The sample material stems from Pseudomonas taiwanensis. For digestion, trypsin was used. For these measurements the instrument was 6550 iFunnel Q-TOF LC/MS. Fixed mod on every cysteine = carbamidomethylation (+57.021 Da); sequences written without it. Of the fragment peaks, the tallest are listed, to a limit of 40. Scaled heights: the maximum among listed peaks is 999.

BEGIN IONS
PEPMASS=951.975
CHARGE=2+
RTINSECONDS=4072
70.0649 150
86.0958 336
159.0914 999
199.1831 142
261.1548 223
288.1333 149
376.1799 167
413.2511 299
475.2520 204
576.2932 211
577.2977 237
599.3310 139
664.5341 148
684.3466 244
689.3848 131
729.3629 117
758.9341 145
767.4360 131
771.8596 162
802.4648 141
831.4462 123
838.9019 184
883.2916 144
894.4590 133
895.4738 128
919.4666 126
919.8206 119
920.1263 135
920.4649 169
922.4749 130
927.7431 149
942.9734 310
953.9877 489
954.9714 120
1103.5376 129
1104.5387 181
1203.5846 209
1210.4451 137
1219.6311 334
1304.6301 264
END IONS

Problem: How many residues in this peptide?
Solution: Peptide length = 17 residues.

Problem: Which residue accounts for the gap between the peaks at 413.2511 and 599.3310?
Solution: The observed gap, 186.0799, agrees with the residue mass of tryptophan (W), 186.0793.

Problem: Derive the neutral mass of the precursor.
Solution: 1901.935 Da [(m/z − 1.00728) × 2].

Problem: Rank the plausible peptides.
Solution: LLWWTGDDNLITVDGGK
Confidence: 99%

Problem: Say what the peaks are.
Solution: 261.1548 -> y3, 376.1799 -> y4, 475.2520 -> y5, 576.2932 -> y6, 689.3848 -> y7, 802.4648 -> y8, 1203.5846 -> y12, 1304.6301 -> y13, 838.9019 -> y15^2+, 413.2511 -> b3, 599.3310 -> b4, 199.1831 -> a2, 942.9734 -> precursor-H2O^2+, 288.1333 -> internal-WT, 86.0958 -> L/I immonium, 159.0914 -> W immonium

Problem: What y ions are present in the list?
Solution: y3, y4, y5, y6, y7, y8, y12, y13 and y15.